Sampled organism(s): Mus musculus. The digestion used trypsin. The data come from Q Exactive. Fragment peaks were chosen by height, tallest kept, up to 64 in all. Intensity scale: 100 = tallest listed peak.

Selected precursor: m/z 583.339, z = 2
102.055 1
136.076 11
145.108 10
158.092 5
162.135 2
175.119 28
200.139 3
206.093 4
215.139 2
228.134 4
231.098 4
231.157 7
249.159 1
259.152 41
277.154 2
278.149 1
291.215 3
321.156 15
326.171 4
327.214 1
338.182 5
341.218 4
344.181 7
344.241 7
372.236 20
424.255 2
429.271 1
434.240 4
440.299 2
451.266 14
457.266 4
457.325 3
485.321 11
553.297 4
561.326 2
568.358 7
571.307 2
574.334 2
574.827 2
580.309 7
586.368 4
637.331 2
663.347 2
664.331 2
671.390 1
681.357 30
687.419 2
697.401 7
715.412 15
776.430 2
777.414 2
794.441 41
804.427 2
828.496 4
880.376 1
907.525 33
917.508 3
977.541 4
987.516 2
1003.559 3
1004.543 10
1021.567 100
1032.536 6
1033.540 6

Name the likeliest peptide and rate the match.
[+144.1021]-NILTEIYR
Estimated confidence: 99%

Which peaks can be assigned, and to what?
102.06  E immonium
136.08  Y immonium
145.11  cleaved tag
158.09  y1-NH3
175.12  y1
215.14  internal-LT
231.10  internal-TE
231.16  a1
249.16  internal-IY-CO
259.15  b1
277.15  internal-IY
321.16  y2-NH3
326.17  internal-LTE-H2O
338.18  y2
344.18  internal-LTE
344.24  a2
372.24  b2
434.24  y3-NH3
451.27  y3
457.27  internal-ILTE
457.33  a3
485.32  b3
568.36  b4-H2O
574.33  precursor-H2O^2
574.83  precursor-NH3^2
580.31  y4
586.37  b4
663.35  y5-H2O
664.33  y5-NH3
681.36  y5
687.42  a5
697.40  b5-H2O
715.41  b5
776.43  y6-H2O
777.41  y6-NH3
794.44  y6
828.50  b6
907.53  y7

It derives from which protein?
Ras-related protein Rab-11B (Rab11b, P46638), residues 167 to 174.